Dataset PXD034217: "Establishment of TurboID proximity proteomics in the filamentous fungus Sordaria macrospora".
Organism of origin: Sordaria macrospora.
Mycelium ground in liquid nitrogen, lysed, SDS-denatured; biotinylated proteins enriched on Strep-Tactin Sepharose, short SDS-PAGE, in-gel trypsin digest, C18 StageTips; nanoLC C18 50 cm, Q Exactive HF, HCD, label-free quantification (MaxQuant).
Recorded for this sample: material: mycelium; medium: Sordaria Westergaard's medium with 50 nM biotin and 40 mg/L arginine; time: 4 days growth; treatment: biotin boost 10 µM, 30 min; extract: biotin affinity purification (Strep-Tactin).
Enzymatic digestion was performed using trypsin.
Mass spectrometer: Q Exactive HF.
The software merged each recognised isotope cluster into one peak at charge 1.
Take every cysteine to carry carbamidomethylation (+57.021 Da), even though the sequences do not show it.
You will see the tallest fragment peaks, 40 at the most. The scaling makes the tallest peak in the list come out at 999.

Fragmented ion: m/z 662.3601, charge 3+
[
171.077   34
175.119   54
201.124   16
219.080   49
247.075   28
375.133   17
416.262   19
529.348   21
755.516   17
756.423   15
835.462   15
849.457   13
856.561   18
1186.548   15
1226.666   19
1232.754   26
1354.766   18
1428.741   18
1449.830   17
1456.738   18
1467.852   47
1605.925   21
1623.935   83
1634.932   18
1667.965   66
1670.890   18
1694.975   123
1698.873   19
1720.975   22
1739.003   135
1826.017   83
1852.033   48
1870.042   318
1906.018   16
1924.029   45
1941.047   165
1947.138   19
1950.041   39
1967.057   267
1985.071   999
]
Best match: none found
Neutral mass: 1984.058 Da